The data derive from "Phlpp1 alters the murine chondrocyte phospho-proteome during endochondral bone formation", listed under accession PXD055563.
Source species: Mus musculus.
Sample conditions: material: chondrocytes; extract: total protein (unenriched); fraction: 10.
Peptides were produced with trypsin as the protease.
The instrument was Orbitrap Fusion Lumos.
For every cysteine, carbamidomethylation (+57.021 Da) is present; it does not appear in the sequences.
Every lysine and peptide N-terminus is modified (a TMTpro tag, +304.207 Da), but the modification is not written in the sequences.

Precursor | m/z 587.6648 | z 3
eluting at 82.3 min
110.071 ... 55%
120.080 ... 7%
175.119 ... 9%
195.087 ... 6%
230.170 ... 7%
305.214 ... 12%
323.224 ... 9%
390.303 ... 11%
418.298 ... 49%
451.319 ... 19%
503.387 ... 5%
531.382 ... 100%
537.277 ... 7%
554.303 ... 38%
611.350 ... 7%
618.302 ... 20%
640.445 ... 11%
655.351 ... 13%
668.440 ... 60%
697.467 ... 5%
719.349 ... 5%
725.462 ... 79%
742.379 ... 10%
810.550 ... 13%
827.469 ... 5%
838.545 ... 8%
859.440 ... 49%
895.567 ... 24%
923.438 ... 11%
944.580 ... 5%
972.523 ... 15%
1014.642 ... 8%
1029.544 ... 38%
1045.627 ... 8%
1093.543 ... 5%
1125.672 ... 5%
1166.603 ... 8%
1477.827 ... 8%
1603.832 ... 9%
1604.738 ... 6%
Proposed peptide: ILHGLGFTPAM[Oxidation]QR (confidence 99%)
Modified residues: oxidation on M11; Molecular formula: C73[13C]7H130N20[15N]2O20S; Calculated monoisotopic mass: 1759.9728 Da; Bond coverage: 9 of 12; Residues the ladder does not order: P9-Q12
Annotation:
110.071 ... 55% (H immonium)
120.080 ... 7% (F immonium)
175.119 ... 9% (y_1)
195.087 ... 6% (int. HG)
230.170 ... 7% (?)
305.214 ... 12% (cleaved tag)
323.224 ... 9% (?)
390.303 ... 11% (a_1)
418.298 ... 49% (b_1)
451.319 ... 19% (?)
503.387 ... 5% (a_2)
531.382 ... 100% (b_2)
537.277 ... 7% (?)
554.303 ... 38% (y_5-CH4SO)
611.350 ... 7% (?)
618.302 ... 20% (y_5)
640.445 ... 11% (a_3)
655.351 ... 13% (y_6-CH4SO)
668.440 ... 60% (b_3)
697.467 ... 5% (a_4)
719.349 ... 5% (y_6)
725.462 ... 79% (b_4)
742.379 ... 10% (?)
810.550 ... 13% (a_5)
827.469 ... 5% (?)
838.545 ... 8% (b_5)
859.440 ... 49% (y_8-CH4SO)
895.567 ... 24% (b_6)
923.438 ... 11% (y_8)
944.580 ... 5% (?)
972.523 ... 15% (y_9-CH4SO)
1014.642 ... 8% (?)
1029.544 ... 38% (y_10-CH4SO)
1045.627 ... 8% (?)
1093.543 ... 5% (y_10)
1125.672 ... 5% (b_8-H2O)
1166.603 ... 8% (y_11-CH4SO)
1477.827 ... 8% (?)
1603.832 ... 9% (?)
1604.738 ... 6% (?)